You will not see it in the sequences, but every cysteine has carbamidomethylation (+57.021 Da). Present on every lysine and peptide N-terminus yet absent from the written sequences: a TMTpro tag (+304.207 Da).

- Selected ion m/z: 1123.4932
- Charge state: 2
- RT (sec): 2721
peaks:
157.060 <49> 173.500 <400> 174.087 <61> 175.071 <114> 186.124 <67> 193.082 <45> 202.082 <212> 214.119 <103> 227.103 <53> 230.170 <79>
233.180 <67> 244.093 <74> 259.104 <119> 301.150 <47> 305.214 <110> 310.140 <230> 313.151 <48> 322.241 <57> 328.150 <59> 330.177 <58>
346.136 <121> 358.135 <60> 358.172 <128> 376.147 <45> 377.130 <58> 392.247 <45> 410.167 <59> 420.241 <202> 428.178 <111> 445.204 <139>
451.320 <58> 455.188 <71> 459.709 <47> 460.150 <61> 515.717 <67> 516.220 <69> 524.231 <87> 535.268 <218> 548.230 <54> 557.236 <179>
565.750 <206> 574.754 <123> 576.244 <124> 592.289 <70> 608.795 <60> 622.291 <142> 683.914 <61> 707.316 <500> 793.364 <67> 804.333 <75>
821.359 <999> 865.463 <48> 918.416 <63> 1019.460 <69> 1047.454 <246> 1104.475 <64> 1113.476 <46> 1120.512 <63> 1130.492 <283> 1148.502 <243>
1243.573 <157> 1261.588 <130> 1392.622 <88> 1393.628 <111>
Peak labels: 174.087 [int(NS-CO)] | 175.071 [y2-H2O+] | 186.124 [int(NV-CO)] | 193.082 [y2+] | 202.082 [int(NS)] | 214.119 [int(NV)] | 227.103 [int(PE)] | 259.104 [int(SGN)] | 301.150 [int(VNS)] | 305.214 [cleaved tag] | 310.140 [int(PET-H2O)] | 328.150 [int(PET)] | 346.136 [int(SSGN)] | 358.172 [int(SGNV)] | 376.147 [y4-H2O+] | 377.130 [y4-NH3+] | 392.247 [a1+] | 420.241 [b1+] | 535.268 [b2+] | 592.289 [b3+] | 707.316 [b4+] | 793.364 [a5+] | 804.333 [b5-NH3+] | 821.359 [b5+] | 918.416 [b6+] | 1019.460 [a7+] | 1047.454 [b7+] | 1120.512 [a8+] | 1130.492 [b8-H2O+] | 1148.502 [b8+] | 1243.573 [b9-H2O+] | 1261.588 [b9+]
Hits:
#1 DDGDNPETIM(+15.99)SSGNVNSSS	probable, 90%
Molecular formula: C81[13C]7H141N23[15N]2O41S | Theoretical neutral mass: 2244.9613 Da | Bond coverage: 10 of 18 | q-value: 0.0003 | Source protein: Sphingosine 1-phosphate receptor 1 (S1pr1, P48303) | Location: 365-383 | Taxon: Rattus norvegicus | Stretches of unproven order: M10-S17

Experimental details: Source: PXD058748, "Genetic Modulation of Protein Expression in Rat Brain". Species: Rattus norvegicus. Conditions of this sample: material: whole brain. The proteins underwent trypsin digestion. Note that the data were acquired on Orbitrap Fusion with HCD fragmentation.